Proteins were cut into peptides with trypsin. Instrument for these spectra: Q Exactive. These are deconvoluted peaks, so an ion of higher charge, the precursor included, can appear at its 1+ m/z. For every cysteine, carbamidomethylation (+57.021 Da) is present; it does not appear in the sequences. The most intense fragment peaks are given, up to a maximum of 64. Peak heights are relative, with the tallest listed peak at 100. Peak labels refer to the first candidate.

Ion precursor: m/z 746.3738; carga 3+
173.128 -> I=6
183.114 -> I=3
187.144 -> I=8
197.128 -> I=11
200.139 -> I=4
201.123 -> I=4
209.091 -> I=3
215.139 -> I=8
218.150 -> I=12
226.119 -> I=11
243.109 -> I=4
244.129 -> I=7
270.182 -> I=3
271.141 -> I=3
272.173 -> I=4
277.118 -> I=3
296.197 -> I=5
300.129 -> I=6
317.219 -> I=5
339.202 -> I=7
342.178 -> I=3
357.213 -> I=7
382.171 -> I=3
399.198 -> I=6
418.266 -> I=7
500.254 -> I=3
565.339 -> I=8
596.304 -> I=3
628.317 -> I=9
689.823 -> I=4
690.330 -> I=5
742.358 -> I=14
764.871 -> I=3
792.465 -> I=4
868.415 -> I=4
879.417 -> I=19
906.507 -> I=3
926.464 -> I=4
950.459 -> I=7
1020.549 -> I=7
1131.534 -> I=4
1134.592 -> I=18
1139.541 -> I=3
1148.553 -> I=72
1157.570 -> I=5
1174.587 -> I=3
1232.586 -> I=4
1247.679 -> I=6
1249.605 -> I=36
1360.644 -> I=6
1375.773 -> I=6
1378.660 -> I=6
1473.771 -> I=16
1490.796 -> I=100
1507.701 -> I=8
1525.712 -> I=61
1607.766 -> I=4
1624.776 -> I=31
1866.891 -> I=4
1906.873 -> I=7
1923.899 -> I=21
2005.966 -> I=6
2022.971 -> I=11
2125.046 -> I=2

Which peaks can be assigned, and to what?
m/z 272.173: y2 +PR
m/z 500.254: y4 +NN
m/z 628.317: y6 +GA
m/z 742.358: y7 +N
m/z 879.417: y8 +H
m/z 950.459: y9 +A
m/z 1148.553: y11 +PT
m/z 1249.605: y12 +T
m/z 1378.660: y13 +E
m/z 689.823: y13²⁺
m/z 1525.712: y14 +F
m/z 1624.776: y15 +V
m/z 1866.891: y17 +NQ
m/z 1923.899: y18 +G
m/z 2022.971: y19 +V
m/z 215.139: b2 +IT
m/z 926.464: b18²⁺
m/z 1131.534: y11-NH3
m/z 1232.586: y12-NH3
m/z 1360.644: y13-H2O
m/z 1507.701: y14-H2O
m/z 1607.766: y15-NH3
m/z 868.415: y16-NH3²⁺
m/z 1906.873: y18-NH3
m/z 2005.966: y19-NH3
m/z 197.128: b2-H2O
m/z 296.197: b3-H2O
m/z 596.304: b6-NH3
m/z 187.144: a2
m/z 173.128: int. TV-CO
m/z 183.114: int. TV-H2O
m/z 201.123: int. TV
m/z 243.109: int. NQ
m/z 271.141: int. VGN
m/z 277.118: int. FE
m/z 300.129: int. GNQ
m/z 342.178: int. NQV
m/z 399.198: int. VGNQ
m/z 690.330: y13²⁺+i

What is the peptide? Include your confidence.
ITVGNQVFETPTAHNGANNPR, secure, 99%